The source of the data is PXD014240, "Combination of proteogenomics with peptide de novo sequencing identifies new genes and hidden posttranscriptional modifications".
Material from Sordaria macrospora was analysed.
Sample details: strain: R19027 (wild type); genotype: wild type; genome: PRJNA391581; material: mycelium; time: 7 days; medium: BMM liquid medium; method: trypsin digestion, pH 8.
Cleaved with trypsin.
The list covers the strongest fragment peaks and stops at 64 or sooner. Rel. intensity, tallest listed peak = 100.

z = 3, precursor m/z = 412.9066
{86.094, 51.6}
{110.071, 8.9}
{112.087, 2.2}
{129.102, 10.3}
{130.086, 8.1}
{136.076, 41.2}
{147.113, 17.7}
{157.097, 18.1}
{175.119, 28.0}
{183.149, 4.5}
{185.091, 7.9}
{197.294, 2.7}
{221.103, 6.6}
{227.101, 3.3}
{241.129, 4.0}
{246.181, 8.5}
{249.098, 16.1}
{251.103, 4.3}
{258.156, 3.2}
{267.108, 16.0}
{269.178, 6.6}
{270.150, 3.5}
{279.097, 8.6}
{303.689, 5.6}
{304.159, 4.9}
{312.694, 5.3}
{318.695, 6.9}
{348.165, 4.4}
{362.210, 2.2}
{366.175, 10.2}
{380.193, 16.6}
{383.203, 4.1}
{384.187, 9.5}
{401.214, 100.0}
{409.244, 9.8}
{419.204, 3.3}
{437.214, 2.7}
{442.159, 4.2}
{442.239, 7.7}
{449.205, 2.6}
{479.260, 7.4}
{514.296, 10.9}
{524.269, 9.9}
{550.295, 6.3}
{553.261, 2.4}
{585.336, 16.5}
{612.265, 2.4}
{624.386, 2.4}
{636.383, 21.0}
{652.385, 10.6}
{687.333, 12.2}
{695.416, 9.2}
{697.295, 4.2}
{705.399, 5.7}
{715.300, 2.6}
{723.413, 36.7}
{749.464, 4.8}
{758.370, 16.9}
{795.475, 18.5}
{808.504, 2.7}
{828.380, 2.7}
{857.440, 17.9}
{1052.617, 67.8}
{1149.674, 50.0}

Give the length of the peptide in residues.
Length: 11 residues.

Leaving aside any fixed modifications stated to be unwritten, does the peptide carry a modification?
No modifications to list.

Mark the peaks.
| m/z | ion |
|---|---|
| 175.119 | y1 |
| 304.159 | y2 |
| 401.214 | y3 |
| 514.296 | y4 |
| 585.336 | y5 |
| 795.475 | y7 |
| 1052.617 | y9 |
| 1149.674 | y10 |
| 185.091 | b2 |
| 442.239 | b4 |
| 270.150 | b5++ |
| 652.385 | b6 |
| 723.413 | b7 |
| 362.210 | b7++ |
| 383.203 | y3-H2O |
| 384.187 | y3-NH3 |
| 705.399 | b7-H2O |
| 157.097 | a2 |
| 624.386 | a6 |
| 695.416 | a7 |
| 227.101 | int(PE) |
| 258.156 | int(TR) |
| 636.383 | int(PTRPIA) |
| 112.087 | immonium R-NH3 |

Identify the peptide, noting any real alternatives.
1) SPTRPIALPER: high
Further peaks fit a co-eluting peptide: IEHVAYDYVK, charge 3, m/z 412.88; its peaks: y1 147.113, y2 246.181, b3 380.193, y3 409.244, b4 479.260, y4 524.269, b5 550.295, y5 687.333, y6 758.370, y7 857.440